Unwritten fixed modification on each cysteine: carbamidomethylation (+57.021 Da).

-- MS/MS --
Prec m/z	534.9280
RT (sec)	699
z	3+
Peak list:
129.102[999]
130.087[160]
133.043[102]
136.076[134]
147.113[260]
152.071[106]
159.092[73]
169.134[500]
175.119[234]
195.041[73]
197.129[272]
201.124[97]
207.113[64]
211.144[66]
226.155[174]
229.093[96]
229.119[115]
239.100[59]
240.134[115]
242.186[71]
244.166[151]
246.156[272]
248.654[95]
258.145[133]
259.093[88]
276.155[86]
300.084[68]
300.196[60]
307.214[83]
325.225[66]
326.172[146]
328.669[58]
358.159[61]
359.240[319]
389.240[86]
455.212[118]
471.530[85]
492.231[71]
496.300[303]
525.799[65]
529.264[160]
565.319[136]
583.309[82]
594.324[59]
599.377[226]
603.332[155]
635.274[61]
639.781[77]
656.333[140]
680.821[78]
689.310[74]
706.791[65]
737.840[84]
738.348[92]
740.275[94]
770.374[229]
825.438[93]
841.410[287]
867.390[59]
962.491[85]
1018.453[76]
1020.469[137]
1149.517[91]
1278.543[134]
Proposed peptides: not identified
Precursor neutral mass: 1601.762 Da

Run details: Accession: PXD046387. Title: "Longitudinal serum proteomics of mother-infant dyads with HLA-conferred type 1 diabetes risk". Sample species: Homo sapiens. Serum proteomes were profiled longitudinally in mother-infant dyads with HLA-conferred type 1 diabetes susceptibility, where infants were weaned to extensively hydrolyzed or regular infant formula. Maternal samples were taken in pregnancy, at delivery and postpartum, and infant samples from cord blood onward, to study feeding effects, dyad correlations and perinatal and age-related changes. Experimental condition: material: serum; clinical group: HLA-conferred type 1 diabetes risk; time: time of delivery. The protein sample was treated with trypsin for digestion. Instrument and fragmentation method: Q Exactive HF, HCD.